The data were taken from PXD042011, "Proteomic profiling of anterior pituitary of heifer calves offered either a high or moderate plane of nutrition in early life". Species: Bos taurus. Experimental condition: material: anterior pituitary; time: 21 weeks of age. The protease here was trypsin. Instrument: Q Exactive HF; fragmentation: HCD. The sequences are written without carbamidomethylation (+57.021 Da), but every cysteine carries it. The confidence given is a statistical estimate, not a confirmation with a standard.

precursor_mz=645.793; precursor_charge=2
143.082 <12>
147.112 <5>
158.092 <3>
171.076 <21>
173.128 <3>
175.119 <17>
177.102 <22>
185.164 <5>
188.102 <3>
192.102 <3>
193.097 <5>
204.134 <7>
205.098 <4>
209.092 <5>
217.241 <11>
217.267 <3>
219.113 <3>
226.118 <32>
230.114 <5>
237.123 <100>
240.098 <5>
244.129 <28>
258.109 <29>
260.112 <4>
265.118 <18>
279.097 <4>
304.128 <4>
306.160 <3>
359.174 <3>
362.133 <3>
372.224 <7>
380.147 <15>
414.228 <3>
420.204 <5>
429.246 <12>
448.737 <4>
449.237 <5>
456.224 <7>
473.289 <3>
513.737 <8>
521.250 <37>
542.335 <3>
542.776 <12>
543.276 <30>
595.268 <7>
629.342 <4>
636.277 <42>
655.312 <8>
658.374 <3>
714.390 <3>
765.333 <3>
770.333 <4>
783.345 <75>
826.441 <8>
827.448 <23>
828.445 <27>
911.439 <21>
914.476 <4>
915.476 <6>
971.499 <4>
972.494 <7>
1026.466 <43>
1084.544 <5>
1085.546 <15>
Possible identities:
  TYDKFDTNMR (confidence 99%)
Mods: none | Monoisotopic mass: 1289.5710 Da | Matched intensity: 54% | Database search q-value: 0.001 | Cleavage: one end was not made by the enzyme
Fragment matches:
143.082 <12> (n/a)
147.112 <5> (n/a)
158.092 <3> (y1-NH3)
171.076 <21> (n/a)
173.128 <3> (n/a)
175.119 <17> (y1)
177.102 <22> (n/a)
185.164 <5> (n/a)
188.102 <3> (n/a)
192.102 <3> (n/a)
193.097 <5> (n/a)
204.134 <7> (n/a)
205.098 <4> (n/a)
209.092 <5> (n/a)
217.241 <11> (n/a)
217.267 <3> (n/a)
219.113 <3> (n/a)
226.118 <32> (n/a)
230.114 <5> (n/a)
237.123 <100> (a2)
240.098 <5> (n/a)
244.129 <28> (DK internal)
258.109 <29> (n/a)
260.112 <4> (n/a)
265.118 <18> (b2)
279.097 <4> (YD internal)
304.128 <4> (n/a)
306.160 <3> (y2)
359.174 <3> (n/a)
362.133 <3> (b3-H2O)
372.224 <7> (n/a)
380.147 <15> (b3)
414.228 <3> (n/a)
420.204 <5> (y3)
429.246 <12> (n/a)
448.737 <4> (n/a)
449.237 <5> (n/a)
456.224 <7> (y7++)
473.289 <3> (n/a)
513.737 <8> (y8++)
521.250 <37> (y4)
542.335 <3> (n/a)
542.776 <12> (n/a)
543.276 <30> (n/a)
595.268 <7> (y9++)
629.342 <4> (n/a)
636.277 <42> (y5)
655.312 <8> (b5)
658.374 <3> (n/a)
714.390 <3> (n/a)
765.333 <3> (y6-H2O)
770.333 <4> (b6)
783.345 <75> (y6)
826.441 <8> (n/a)
827.448 <23> (n/a)
828.445 <27> (n/a)
911.439 <21> (y7)
914.476 <4> (n/a)
915.476 <6> (n/a)
971.499 <4> (n/a)
972.494 <7> (n/a)
1026.466 <43> (y8)
1084.544 <5> (n/a)
1085.546 <15> (n/a)